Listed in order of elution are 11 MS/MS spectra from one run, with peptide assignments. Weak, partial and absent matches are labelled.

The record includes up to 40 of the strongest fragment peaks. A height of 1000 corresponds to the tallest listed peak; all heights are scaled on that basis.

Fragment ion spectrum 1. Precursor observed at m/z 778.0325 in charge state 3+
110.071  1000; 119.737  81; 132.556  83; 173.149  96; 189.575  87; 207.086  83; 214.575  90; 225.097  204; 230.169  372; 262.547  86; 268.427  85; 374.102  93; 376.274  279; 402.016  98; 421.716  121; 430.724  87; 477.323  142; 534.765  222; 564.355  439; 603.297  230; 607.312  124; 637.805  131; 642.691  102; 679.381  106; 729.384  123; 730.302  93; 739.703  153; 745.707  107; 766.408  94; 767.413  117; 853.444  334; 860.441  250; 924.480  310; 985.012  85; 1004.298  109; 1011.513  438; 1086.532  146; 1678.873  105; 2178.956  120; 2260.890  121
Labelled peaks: 110.071: immonium H | 207.086: internal HS-H2O | 225.097: internal HS | 230.169: whole tag | 376.274: y1 | 430.724: b7-H3PO4++ | 477.323: y2 | 564.355: y3 | 679.381: y4 | 766.408: y5 | 853.444: y6 | 860.441: b7-H3PO4 | 924.480: y7 | 1011.513: y8 | 1086.532: b9-H3PO4
Candidate: (+229.16)-RGSSSSS(+79.97)PEHSASSDSTK(+229.16)
Assignment confidence: 40%
Alternatives: (+229.16)-RGSS(+79.97)SSSPEHSASSDSTK(+229.16), 15%; (+229.16)-RGS(+79.97)SSSSPEHSASSDSTK(+229.16), 15%; (+229.16)-RGSSS(+79.97)SSPEHSASSDSTK(+229.16), 15%
These differ only in where the modification sits.
From protein: Ubiquitin carboxyl-terminal hydrolase 36 (USP36, Q9P275)

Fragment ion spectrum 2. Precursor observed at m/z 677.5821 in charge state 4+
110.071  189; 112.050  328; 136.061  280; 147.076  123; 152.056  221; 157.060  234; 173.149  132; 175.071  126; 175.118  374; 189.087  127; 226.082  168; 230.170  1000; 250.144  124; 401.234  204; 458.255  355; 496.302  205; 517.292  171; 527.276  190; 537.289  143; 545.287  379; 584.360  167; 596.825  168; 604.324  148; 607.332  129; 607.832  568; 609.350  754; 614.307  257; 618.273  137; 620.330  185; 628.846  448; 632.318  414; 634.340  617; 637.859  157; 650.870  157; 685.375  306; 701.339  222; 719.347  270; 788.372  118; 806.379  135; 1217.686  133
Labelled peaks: 110.071: immonium H | 147.076: internal SS-CO | 157.060: internal SS-H2O | 175.071: internal SS | 175.118: y1 | 230.170: whole tag | 401.234: b3 | 458.255: b4 | 496.302: y6++ | 517.292: a5 | 527.276: b5-H2O | 537.289: y4 | 545.287: b5 | 584.360: internal PEK(+229.16) | 604.324: a6 | 609.350: y8++ | 614.307: b6-H2O | 632.318: b6 | 634.340: y5 | 650.870: y9-H3PO4++ | 701.339: b7-H2O | 719.347: b7 | 788.372: b8-H2O | 806.379: b8 | 1217.686: y8
Candidate: (+229.16)-GGGGSSSSSSELST(+79.97)PEK(+229.16)PPHQR
Assignment confidence: 90%
Mass error: -0.8 ppm
From protein: Hamartin (TSC1, Q92574)
Residues the ladder does not order: G1-G3, S9-T14, P15-E16, P19-Q21

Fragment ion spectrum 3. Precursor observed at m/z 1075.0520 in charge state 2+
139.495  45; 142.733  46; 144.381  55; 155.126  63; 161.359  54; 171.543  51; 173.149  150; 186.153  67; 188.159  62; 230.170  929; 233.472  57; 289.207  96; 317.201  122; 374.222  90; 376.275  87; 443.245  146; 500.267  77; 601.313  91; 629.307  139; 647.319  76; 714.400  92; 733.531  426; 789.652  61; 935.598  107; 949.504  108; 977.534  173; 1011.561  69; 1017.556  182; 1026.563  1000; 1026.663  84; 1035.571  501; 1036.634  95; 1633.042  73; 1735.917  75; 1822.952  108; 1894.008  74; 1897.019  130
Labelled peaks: 230.170: whole tag | 289.207: a1 | 317.201: b1 | 374.222: b2 | 376.275: y1 | 443.245: b3-H3PO4 | 500.267: b4-H3PO4 | 629.307: b5-H3PO4 | 733.531: y2 | 935.598: y4 | 1036.634: y5
Candidate: (+229.16)-SGS(+79.97)GEIGSETSDK(+229.16)K(+229.16)
Assignment confidence: 95%
Mass error: -1.2 ppm
From protein: Bridge-like lipid transfer protein family member 3B (BLTP3B, A0JNW5)
Residues the ladder does not order: S3-E9, S11-D12

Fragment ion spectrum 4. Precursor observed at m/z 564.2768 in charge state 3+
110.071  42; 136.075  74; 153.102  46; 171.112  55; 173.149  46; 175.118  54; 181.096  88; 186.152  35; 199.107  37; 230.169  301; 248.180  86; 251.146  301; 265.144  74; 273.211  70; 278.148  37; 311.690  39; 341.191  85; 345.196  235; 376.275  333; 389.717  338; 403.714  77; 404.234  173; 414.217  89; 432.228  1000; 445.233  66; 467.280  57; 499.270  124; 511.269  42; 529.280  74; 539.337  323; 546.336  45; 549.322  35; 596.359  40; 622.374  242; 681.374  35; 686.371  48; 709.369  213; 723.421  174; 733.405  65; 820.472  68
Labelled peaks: 136.075: immonium Y | 171.112: internal PT-CO | 181.096: internal PT-H2O | 199.107: internal PT | 230.169: whole tag | 345.196: b1 | 376.275: y1 | 404.234: a2 | 414.217: b2-H2O | 432.228: b2 | 511.269: b3-H2O | 529.280: b3 | 539.337: y2 | 622.374: y3-CH4SO | 686.371: y3 | 709.369: b5-H3PO4 | 723.421: y4-CH4SO | 820.472: y5-CH4SO
Candidate: (+229.16)-DSPPT(+79.97)PTM(+15.99)YK(+229.16)
Assignment confidence: 98%
Mass error: -0.3 ppm
From protein: Palmitoyltransferase ZDHHC5 (ZDHHC5, Q9C0B5)
Residues the ladder does not order: P4-T7

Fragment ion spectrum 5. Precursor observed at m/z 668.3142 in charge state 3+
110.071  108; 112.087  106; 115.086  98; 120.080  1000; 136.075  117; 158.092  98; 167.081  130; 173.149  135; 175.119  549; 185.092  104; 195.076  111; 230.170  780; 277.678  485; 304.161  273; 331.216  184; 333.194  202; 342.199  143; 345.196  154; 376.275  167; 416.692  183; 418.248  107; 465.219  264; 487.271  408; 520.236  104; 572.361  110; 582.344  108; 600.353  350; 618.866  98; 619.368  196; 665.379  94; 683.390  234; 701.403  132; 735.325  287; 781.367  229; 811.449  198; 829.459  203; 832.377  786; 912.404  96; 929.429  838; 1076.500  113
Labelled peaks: 112.087: immonium R-NH3 | 120.080: immonium F | 158.092: y1-NH3 | 167.081: internal PS-H2O | 175.119: y1 | 185.092: internal PS | 230.170: whole tag | 304.161: y2 | 331.216: b1 | 416.692: y7++ | 418.248: b2 | 465.219: y8++ | 487.271: b3-H3PO4 | 520.236: y4 | 600.353: b4-H3PO4 | 701.403: b5-H3PO4 | 735.325: y6 | 781.367: b5-H2O | 829.459: b6-H3PO4 | 832.377: y7 | 912.404: y8-NH3 | 929.429: y8 | 1076.500: y9
Candidate: (+229.16)-TSS(+79.97)LTQFPPSQSEER
Assignment confidence: 95%
Mass error: -2.0 ppm
From protein: Ran-binding protein 3 (RANBP3, Q9H6Z4)
Residues the ladder does not order: S3-Q6, S10-Q11, S12-E13

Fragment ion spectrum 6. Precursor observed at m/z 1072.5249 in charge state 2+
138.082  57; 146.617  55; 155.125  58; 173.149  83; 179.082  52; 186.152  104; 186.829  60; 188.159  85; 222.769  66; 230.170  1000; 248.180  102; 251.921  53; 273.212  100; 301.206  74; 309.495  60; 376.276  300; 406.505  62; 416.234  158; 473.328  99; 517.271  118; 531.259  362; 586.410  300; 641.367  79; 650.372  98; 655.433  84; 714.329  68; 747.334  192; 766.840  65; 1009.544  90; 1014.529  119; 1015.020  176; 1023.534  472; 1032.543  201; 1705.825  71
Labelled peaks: 230.170: whole tag | 273.212: a1 | 301.206: b1 | 376.276: y1 | 416.234: b2 | 531.259: b3 | 586.410: y3 | 650.372: y9-H3PO4++ | 655.433: y4-H3PO4 | 747.334: b5 | 1023.534: parent-H3PO4++
Candidate: (+229.16)-ADDTDSQSWRS(+79.97)PLK(+229.16)
Assignment confidence: 85%
Alternatives: (+229.16)-ADDTDS(+79.97)QSWRSPLK(+229.16), 5%; (+229.16)-ADDTDSQS(+79.97)WRSPLK(+229.16), 5%
These differ only in where the modification sits.
Mass error: -0.0 ppm
From protein: Isoform 8 of Filamin-B (FLNB, O75369-8)
Residues the ladder does not order: T4-D5, S6-S11, P12-L13

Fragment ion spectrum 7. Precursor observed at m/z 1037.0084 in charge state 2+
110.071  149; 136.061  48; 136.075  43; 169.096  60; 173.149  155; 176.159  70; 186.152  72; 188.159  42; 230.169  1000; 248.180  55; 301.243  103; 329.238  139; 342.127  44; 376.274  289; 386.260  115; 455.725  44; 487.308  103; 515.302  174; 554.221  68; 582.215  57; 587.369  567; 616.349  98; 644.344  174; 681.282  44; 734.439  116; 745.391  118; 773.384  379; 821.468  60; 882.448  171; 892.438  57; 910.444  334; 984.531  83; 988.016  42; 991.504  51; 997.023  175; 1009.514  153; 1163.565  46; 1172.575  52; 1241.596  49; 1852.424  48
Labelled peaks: 110.071: immonium H | 136.075: immonium Y | 230.169: whole tag | 301.243: a1 | 329.238: b1 | 376.274: y1 | 386.260: b2 | 455.725: b6++ | 487.308: a3 | 515.302: b3 | 587.369: y3 | 616.349: a4 | 644.344: b4 | 734.439: y4 | 745.391: a5 | 773.384: b5 | 882.448: a6 | 892.438: b6-H2O | 910.444: b6 | 988.016: parent-H3PO4++ | 991.504: b7-H2O | 1009.514: b7 | 1163.565: y7 | 1172.575: b8 | 1241.596: b9-H3PO4
Candidate: (+229.16)-VGEEEHVYS(+79.97)FPNK(+229.16)
Assignment confidence: 95%
Alternatives: (+229.16)-VGEEEHVY(+79.97)SFPNK(+229.16), 5%
These differ only in where the modification sits.
Mass error: +0.0 ppm
From protein: Paxillin (PXN, P49023)
Residues the ladder does not order: P11-N12

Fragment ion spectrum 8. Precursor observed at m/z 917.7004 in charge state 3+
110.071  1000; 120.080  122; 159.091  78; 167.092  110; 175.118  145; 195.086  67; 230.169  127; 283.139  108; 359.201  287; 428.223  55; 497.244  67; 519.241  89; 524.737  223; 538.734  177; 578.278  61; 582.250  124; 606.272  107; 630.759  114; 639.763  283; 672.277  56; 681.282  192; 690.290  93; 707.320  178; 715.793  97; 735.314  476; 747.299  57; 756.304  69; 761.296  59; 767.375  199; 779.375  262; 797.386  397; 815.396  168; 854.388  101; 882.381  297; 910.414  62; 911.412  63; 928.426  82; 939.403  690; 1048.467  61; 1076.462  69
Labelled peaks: 110.071: immonium H | 120.080: immonium F | 159.091: immonium W | 167.092: internal GH-CO | 175.118: y1 | 195.086: internal GH | 230.169: whole tag | 283.139: internal PGQ | 359.201: y3 | 428.223: y4-H3PO4 | 519.241: b2 | 538.734: b7++ | 578.278: a3 | 582.250: b8++ | 606.272: b3 | 630.759: b9-H2O++ | 639.763: b9++ | 681.282: b10-H2O++ | 690.290: b10++ | 707.320: a4 | 735.314: b4 | 761.296: b11-H2O++ | 797.386: y8-H3PO4 | 854.388: a5 | 882.381: b5 | 911.412: a6 | 928.426: y9-H3PO4 | 939.403: b6 | 1048.467: a7 | 1076.462: b7
Candidate: (+229.16)-EC(+57.02)SEFGHSDTC(+57.02)WMPGQSS(+79.97)PSR
Assignment confidence: 90%
Mass error: +1.1 ppm
From protein: Isoform 2 of Protocadherin-1 (PCDH1, Q08174-2)
Residues the ladder does not order: E1-C2, C11-S18, P19-S20

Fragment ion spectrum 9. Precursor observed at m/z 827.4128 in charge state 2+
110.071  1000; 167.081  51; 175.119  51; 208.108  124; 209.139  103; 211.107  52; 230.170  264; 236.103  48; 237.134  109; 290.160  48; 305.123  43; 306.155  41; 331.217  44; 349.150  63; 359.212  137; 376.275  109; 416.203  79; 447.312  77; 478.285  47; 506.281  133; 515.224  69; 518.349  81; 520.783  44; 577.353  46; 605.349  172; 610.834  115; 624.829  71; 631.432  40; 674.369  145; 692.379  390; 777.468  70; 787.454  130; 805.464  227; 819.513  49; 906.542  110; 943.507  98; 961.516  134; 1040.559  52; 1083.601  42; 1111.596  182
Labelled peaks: 110.071: immonium H | 209.139: internal HV-CO | 230.170: whole tag | 237.134: internal HV | 306.155: internal PAH | 331.217: a1 | 359.212: b1 | 478.285: a2 | 506.281: b2 | 577.353: a3 | 605.349: b3 | 674.369: b4-H2O | 692.379: b4 | 777.468: a5 | 787.454: b5-H2O | 805.464: b5 | 961.516: b7-H3PO4
Candidate: (+229.16)-EFVSISS(+79.97)PAHVAT
Assignment confidence: 75%
Alternatives: (+229.16)-EFVSIS(+79.97)SPAHVAT, 10%
These differ only in where the modification sits.
From protein: E3 ubiquitin-protein ligase CBL (CBL, P22681)

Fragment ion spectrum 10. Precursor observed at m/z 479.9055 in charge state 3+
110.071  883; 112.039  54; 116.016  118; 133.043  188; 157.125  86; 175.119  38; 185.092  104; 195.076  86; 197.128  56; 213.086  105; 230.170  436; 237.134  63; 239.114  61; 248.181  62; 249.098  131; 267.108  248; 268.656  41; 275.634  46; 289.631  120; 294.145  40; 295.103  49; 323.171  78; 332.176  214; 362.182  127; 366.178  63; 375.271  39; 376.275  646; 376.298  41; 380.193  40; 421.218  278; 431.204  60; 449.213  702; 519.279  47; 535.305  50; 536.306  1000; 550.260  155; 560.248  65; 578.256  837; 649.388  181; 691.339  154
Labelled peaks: 110.071: immonium H | 133.043: immonium C(cam) | 213.086: b2-H3PO4 | 230.170: whole tag | 237.134: internal VH | 239.114: internal HE-CO | 249.098: internal HE-H2O | 267.108: internal HE | 268.656: y2++ | 289.631: b5-H3PO4++ | 362.182: internal HEI-H2O | 366.178: internal VHE | 376.275: y1 | 380.193: internal HEI | 449.213: b4-H3PO4 | 519.279: y2-NH3 | 536.306: y2 | 578.256: b5-H3PO4 | 649.388: y3 | 691.339: b6-H3PO4
Candidate: (+42.01)-S(+79.97)TVHEILC(+57.02)K(+229.16)
Assignment confidence: 75%
Alternatives: (+42.01)-ST(+79.97)VHEILC(+57.02)K(+229.16), 20%
These differ only in where the modification sits.

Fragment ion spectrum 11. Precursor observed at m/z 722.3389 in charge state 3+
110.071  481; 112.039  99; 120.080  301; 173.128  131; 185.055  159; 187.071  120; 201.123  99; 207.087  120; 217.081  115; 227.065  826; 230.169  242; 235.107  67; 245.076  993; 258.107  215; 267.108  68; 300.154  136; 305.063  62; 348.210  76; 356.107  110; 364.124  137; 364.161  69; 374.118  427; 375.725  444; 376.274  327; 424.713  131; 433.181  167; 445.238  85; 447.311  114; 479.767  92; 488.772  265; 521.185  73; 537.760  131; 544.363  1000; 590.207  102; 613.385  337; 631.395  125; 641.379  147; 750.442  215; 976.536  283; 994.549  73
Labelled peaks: 110.071: immonium H | 120.080: immonium F | 173.128: internal SL-CO | 187.071: internal AD | 201.123: internal SL | 217.081: a2 | 227.065: b2-H2O | 230.169: whole tag | 235.107: internal FS | 245.076: b2 | 258.107: internal ADA | 267.108: internal EH | 300.154: internal LAD | 305.063: internal HS(+79.97) | 356.107: b3-H2O | 364.161: internal PEH | 374.118: b3 | 375.725: y5-H3PO4++ | 376.274: y1 | 424.713: y5++ | 447.311: y2 | 488.772: y7-H3PO4++ | 521.185: b4 | 537.760: y7++ | 544.363: y3 | 590.207: b5-H2O | 613.385: y4-H3PO4 | 750.442: y5-H3PO4 | 976.536: y7-H3PO4
Candidate: (+42.01)-SDEFSLADALPEHS(+79.97)PAK(+229.16)
Assignment confidence: 99%
Mass error: +0.9 ppm
From protein: MAPK-interacting and spindle-stabilizing protein-like (MAPK1IP1L, Q8NDC0)
Residues the ladder does not order: S1-D2, S5-L10, P11-E12, H13-S14

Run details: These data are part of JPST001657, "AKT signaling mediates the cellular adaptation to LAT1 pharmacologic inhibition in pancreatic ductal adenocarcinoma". Organism: Homo sapiens. Proteolysis was carried out with trypsin. What were the spectra measured on? Q Exactive.